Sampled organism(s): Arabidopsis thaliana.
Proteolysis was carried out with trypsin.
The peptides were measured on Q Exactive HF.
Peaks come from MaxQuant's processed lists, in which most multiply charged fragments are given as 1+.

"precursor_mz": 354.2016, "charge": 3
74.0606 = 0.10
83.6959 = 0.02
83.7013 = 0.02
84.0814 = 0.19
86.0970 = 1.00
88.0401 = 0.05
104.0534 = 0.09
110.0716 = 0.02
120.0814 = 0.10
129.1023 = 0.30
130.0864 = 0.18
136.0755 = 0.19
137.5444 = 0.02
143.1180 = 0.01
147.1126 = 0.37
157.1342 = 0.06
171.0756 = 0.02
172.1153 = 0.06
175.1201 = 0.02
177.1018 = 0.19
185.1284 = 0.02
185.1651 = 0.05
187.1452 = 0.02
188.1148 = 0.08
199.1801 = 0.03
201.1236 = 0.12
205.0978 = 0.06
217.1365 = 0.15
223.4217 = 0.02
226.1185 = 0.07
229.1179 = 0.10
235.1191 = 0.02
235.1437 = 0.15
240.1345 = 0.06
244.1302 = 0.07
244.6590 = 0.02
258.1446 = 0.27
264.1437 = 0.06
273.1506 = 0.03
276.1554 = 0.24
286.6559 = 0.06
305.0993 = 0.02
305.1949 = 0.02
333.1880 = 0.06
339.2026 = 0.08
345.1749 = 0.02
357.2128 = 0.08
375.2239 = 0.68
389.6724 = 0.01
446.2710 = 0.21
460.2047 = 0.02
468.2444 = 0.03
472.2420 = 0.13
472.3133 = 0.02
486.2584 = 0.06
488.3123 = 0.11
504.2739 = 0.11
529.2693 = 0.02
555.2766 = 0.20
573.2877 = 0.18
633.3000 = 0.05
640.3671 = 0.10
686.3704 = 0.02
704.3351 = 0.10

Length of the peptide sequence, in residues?
Residues: 9.

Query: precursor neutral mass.
Neutral mass = 3 × (m/z − 1.00728) = 1059.583 Da.

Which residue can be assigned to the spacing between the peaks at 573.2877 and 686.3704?
Measured gap 113.0827 versus residue mass 113.0841: a match to leucine or isoleucine (L/I).

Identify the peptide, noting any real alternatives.
DKLDTLVEK (confident)

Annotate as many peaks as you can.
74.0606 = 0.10 [y1²⁺]
83.6959 = 0.02 [n/a]
83.7013 = 0.02 [n/a]
84.0814 = 0.19 [immonium K-NH3]
86.0970 = 1.00 [immonium L/I]
88.0401 = 0.05 [a1]
104.0534 = 0.09 [n/a]
110.0716 = 0.02 [n/a]
120.0814 = 0.10 [n/a]
129.1023 = 0.30 [y1-H2O]
130.0864 = 0.18 [y1-NH3]
136.0755 = 0.19 [n/a]
137.5444 = 0.02 [n/a]
143.1180 = 0.01 [n/a]
147.1126 = 0.37 [y1]
157.1342 = 0.06 [n/a]
171.0756 = 0.02 [n/a]
172.1153 = 0.06 [n/a]
175.1201 = 0.02 [n/a]
177.1018 = 0.19 [n/a]
185.1284 = 0.02 [n/a]
185.1651 = 0.05 [n/a]
187.1452 = 0.02 [n/a]
188.1148 = 0.08 [y3²⁺]
199.1801 = 0.03 [n/a]
201.1236 = 0.12 [internal LD-CO]
205.0978 = 0.06 [n/a]
217.1365 = 0.15 [n/a]
223.4217 = 0.02 [n/a]
226.1185 = 0.07 [b2-H2O]
229.1179 = 0.10 [internal LD]
235.1191 = 0.02 [n/a]
235.1437 = 0.15 [n/a]
240.1345 = 0.06 [n/a]
244.1302 = 0.07 [b2]
244.6590 = 0.02 [y4²⁺]
258.1446 = 0.27 [y2-H2O]
264.1437 = 0.06 [n/a]
273.1506 = 0.03 [n/a]
276.1554 = 0.24 [y2]
286.6559 = 0.06 [n/a]
305.0993 = 0.02 [n/a]
305.1949 = 0.02 [n/a]
333.1880 = 0.06 [n/a]
339.2026 = 0.08 [b3-H2O]
345.1749 = 0.02 [n/a]
357.2128 = 0.08 [b3]
375.2239 = 0.68 [y3]
389.6724 = 0.01 [n/a]
446.2710 = 0.21 [n/a]
460.2047 = 0.02 [n/a]
468.2444 = 0.03 [n/a]
472.2420 = 0.13 [b4]
472.3133 = 0.02 [n/a]
486.2584 = 0.06 [n/a]
488.3123 = 0.11 [y4]
504.2739 = 0.11 [n/a]
529.2693 = 0.02 [n/a]
555.2766 = 0.20 [b5-H2O]
573.2877 = 0.18 [b5]
633.3000 = 0.05 [n/a]
640.3671 = 0.10 [n/a]
686.3704 = 0.02 [b6]
704.3351 = 0.10 [n/a]

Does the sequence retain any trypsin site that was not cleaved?
Missed sites: 1, after K2.